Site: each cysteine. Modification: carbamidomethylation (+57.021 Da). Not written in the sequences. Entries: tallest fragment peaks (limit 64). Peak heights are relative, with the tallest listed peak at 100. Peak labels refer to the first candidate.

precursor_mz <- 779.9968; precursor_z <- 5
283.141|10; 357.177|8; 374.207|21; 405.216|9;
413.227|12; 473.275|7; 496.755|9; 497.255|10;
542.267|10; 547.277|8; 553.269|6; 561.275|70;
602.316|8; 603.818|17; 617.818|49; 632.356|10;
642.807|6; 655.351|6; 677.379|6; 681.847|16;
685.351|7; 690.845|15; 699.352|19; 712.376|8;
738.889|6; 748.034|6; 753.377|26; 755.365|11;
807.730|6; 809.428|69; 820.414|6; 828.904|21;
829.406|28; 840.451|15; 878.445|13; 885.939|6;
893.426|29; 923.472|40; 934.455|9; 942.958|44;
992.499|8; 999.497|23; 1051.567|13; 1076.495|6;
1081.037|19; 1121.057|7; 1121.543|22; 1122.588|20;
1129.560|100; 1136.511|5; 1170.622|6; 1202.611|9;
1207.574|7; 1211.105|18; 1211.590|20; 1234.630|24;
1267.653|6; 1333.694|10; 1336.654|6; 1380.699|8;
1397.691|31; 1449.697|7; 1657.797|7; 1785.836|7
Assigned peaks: y3 +THR 413.227, y4 +E 542.267, y5 +L 655.351, y6 +G 712.376, y7 +P 809.428, y7^2 405.216, y8 +N 923.472, y9 +K 1051.567, y10 +A 1122.588, y12 +EE 1380.699, y12^2 690.845, y13^2 +E 755.365, y14^2 +F 828.904, y15 +E 1785.836, y15^2 893.426, y16^2 +V 942.958, y17^2 +I 999.497, y18^2 +Y 1081.037, y19^2 +P 1129.560, y19^3 753.377, y20^2 +Y 1211.105, y20^3 807.730, y21^2 +L 1267.653, b12^2 681.847, y11-17 1234.630, y11-17^2 617.818, y16-17^2 934.455, y19-17^2 1121.057, internal QPG 283.141, internal NEL 357.177, internal LYP 374.207, internal PYIV 473.275, internal VLHM[Oxidation] 497.255, internal PYIVE 602.316, internal PGQVLH 632.356, y14^2+i 829.406
Best match: LQPGQVLHM[Oxidation]VNELYPYIVEFEEEAKNPGLETHR
ID confidence: very high, 99%
Alternatives: none
Chemical formula: C175H267N45O54S
Monoisotopic mass: 3894.9251 Da
Error: +5.8 ppm
Bond coverage: 18 of 32
From protein: Aprataxin (APTX, Q7Z2E3)
Protein positions: 95-127

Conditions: The sample was taken from Homo sapiens. Sample details: treatment: SP1 motif DNA; method: label-free; reduction/alkylation: TCEP and MMTS. Digestion of the proteins employed trypsin. Peptides were fragmented with HCD.